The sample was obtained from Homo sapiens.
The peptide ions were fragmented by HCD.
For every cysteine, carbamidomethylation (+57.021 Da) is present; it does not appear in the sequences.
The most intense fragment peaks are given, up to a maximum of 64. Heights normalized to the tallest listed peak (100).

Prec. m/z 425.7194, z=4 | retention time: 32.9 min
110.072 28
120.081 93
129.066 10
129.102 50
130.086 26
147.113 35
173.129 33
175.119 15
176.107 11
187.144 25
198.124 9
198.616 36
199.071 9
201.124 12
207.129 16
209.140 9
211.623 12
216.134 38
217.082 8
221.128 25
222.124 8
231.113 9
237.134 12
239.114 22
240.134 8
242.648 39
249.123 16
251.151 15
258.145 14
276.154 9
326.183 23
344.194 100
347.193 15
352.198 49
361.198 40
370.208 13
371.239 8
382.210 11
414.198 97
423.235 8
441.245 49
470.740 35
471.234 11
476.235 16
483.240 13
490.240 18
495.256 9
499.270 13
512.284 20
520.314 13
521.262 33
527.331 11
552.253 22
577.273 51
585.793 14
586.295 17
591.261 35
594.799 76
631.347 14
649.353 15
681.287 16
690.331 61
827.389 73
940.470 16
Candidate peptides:
#1 SKQPAFTIHVDEAEK, very high, 99%
Elemental formula: C75H118N20O25
Calculated monoisotopic mass: 1698.8577 Da
Error: -5.4 ppm
Share of listed intensity explained: 66%
Source protein: Cyclin-A2 (CCNA2, P20248)
Protein positions: 94-108
Measured neutral mass: 1698.848 Da
Order not fixed by the main ion series: S1-K2
Assignments: Imm-H at 110.07, Imm-F at 120.08, y1-H2O at 129.10, y1-NH3 at 130.09, y1 at 147.11, b2-H2O at 198.12, int. HV-CO at 209.14, b2 at 216.13, b4++ at 221.13, int. FT-H2O at 231.11, int. HV at 237.13, int. FT at 249.12, int. IH at 251.15, y2-H2O at 258.15, y2 at 276.15, b3-H2O at 326.18, b3 at 344.19, y3 at 347.19, y7++ at 414.20, b4-H2O at 423.24, b4 at 441.25, y8++ at 470.74, y4 at 476.24, b5-NH3 at 495.26, int. FTIH at 499.27, b5 at 512.28, y9++ at 521.26, y10-H2O++ at 585.79, y10-H2O++ M+1 at 586.30, y5 at 591.26, y10++ at 594.80, y6 at 690.33, y7 at 827.39, y8 at 940.47
Likely interfering peptide: THLMSESEWR, 3+, precursor 425.86. Ions: y1 at 175.12, b2 at 239.11, b3 at 352.20, y2 at 361.20, b4 at 483.24, y3 at 490.24, y4 at 577.27